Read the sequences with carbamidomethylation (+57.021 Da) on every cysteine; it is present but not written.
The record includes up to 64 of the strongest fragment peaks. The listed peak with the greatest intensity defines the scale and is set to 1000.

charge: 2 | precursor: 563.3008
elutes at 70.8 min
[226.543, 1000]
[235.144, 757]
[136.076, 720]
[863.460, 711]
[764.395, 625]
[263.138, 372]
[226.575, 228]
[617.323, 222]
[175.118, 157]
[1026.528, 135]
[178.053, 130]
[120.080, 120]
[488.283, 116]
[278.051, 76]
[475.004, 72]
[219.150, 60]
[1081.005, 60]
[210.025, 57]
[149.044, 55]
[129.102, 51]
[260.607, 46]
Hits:
1. VYVFEELAR (prob. 0.99)
Monoisotopic mass: 1124.5866 Da | Error: +0.4 ppm | Intensity explained: 68% | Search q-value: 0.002 | Protein: ABC transporter substrate-binding protein (CBS1_05495, A0ABX5QRX1) | Residues: 87-95 | Precursor neutral mass: 1124.587 Da | Peptide ends: one end was not made by the enzyme | Order not fixed by the main ion series: E6-A8
What each peak is: imm. F = 120.080, imm. Y = 136.076, y1 = 175.118, a2 = 235.144, b2 = 263.138, y4 = 488.283, y5 = 617.323, y6 = 764.395, y7 = 863.460, y8 = 1026.528

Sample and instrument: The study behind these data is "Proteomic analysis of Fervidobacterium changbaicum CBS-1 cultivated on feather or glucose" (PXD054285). organism=Fervidobacterium changbaicum. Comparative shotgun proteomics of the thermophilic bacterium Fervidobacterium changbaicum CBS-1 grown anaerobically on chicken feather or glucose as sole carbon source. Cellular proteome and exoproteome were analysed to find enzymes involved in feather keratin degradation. The sample: strain: CBS-1; genome: CP026721. Digestion was done with trypsin. Measurements were performed with Orbitrap Exploris 480 as the instrument.